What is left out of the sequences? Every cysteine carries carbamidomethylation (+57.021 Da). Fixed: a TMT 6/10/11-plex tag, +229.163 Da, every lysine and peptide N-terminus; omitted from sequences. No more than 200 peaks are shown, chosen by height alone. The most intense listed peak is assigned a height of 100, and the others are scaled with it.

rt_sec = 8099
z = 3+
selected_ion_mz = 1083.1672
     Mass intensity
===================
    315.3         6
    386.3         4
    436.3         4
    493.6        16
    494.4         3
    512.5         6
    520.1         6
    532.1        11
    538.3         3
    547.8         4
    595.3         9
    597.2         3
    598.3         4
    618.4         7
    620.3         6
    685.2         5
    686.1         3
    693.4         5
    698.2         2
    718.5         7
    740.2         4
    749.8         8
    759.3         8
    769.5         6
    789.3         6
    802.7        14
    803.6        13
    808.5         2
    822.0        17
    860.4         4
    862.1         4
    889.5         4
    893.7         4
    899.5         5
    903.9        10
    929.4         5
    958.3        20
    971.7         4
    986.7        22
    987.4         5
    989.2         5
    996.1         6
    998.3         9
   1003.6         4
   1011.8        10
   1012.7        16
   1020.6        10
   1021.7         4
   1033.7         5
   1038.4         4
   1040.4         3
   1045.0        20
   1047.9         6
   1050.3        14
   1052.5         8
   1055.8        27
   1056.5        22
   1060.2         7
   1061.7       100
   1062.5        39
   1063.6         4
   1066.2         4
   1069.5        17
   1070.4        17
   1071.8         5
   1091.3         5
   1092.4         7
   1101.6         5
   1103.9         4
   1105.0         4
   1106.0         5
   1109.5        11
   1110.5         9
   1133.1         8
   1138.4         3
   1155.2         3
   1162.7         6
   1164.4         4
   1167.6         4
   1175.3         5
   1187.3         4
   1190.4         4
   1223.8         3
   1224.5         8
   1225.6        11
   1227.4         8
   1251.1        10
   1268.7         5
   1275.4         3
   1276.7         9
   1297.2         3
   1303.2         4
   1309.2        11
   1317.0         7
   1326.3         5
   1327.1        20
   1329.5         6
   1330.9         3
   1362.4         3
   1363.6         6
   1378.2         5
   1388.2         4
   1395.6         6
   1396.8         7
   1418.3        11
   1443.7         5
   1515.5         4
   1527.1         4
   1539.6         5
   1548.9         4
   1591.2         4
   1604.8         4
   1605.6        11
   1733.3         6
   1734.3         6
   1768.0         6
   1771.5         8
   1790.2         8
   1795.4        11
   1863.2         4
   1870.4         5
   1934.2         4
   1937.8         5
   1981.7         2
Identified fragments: 1056.5 b7-17, 986.7 b6, 1327.1 b21^2, 822.0 b12^2, 1012.7 b15^2, 493.6 b6^2, 1109.5 y9, 1605.6 y13, 903.9 b13^2, 1020.6 y8-18, 1110.5 y9 iso1, 595.3 y4, 1224.5 y10, 1227.4 b19^2, 1162.7 b18^2, 1021.7 y8-18 iso1, 1038.4 y8, 386.3 b1
Peptide call: RQDLEDSLQAQQ(deam)YFADANEAESWM(ox)R
How sure: about even
Other contenders: RQDLEDSLQAQ(deam)QYFADANEAESWM(ox)R [about even]; RQDLEDSLQ(deam)AQQYFADANEAESWM(ox)R [less likely]
Neutral mass: 3246.480 Da

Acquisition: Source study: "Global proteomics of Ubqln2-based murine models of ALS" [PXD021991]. The study's record names Homo sapiens and Mus musculus. The sample: material: hippocampus; tmt channels: Ubqln2 knockout and wild type littermates mixed; method: TMT10-plex SPS-MS3, Orbitrap Fusion; fraction: 10. Cleavage enzyme: trypsin. The technique used to fragment the peptides was CID. Low-resolution MS/MS; allow 0.5 m/z on fragment masses.